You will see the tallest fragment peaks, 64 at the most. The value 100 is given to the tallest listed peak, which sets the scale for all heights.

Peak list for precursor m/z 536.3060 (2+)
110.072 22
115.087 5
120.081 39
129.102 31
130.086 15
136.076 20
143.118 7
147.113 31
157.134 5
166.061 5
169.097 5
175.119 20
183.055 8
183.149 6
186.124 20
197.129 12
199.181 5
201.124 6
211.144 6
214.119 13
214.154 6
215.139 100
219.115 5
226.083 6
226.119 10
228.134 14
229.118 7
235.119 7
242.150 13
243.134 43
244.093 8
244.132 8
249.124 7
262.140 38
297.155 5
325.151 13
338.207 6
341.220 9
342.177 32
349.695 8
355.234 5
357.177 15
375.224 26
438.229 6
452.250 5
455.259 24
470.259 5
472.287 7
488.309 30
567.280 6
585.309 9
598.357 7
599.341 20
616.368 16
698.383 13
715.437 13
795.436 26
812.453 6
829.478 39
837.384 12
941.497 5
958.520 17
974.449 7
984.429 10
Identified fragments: y1-H2O at 129.102 | y1-NH3 at 130.086 | y1 at 147.113 | int(NV-CO) at 186.124 | int(LD-CO) at 201.124 | int(NV) at 214.119 | int(QL-CO) at 214.154 | a2 at 215.139 | int(EN-H2O) at 226.083 | int(VQ) at 228.134 | int(LD) at 229.118 | int(QL) at 242.150 | b2 at 243.134 | int(EN) at 244.093 | y2-H2O at 244.132 | y2 at 262.140 | int(VQL) at 341.220 | int(NVQ) at 342.177 | int(QLL) at 355.234 | b3 at 357.177 | y3 at 375.224 | int(NVQL) at 455.259 | int(QLLD) at 470.259 | y4 at 488.309 | b5-NH3 at 567.280 | y5-H2O at 598.357 | y5-NH3 at 599.341 | y5 at 616.368 | y6 at 715.437 | y7-NH3 at 812.453 | y7 at 829.478 | y8-NH3 at 941.497 | y8 at 958.520
Peptide candidates:
* LENVQLLDK: 99%
PTMs: none
Chemical formula: C47H82N12O16
Mass error: +0.3 ppm
Backbone bonds with an ion: 8 of 8
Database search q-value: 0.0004
Precursor neutral mass: 1070.597 Da
Stretches of unproven order: none

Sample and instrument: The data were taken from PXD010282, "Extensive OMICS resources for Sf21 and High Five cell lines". Organisms in this study: Spodoptera frugiperda and Trichoplusia ni. Sample conditions: strain: Sf21; material: cells; extract: tryptic peptides, high pH reversed-phase prefractionated; method: MaxQuant Andromeda peak list, HCD FTMS. Proteins were proteolysed with trypsin. Processing: isotope clusters collapsed and converted to charge 1; other peaks left as measured.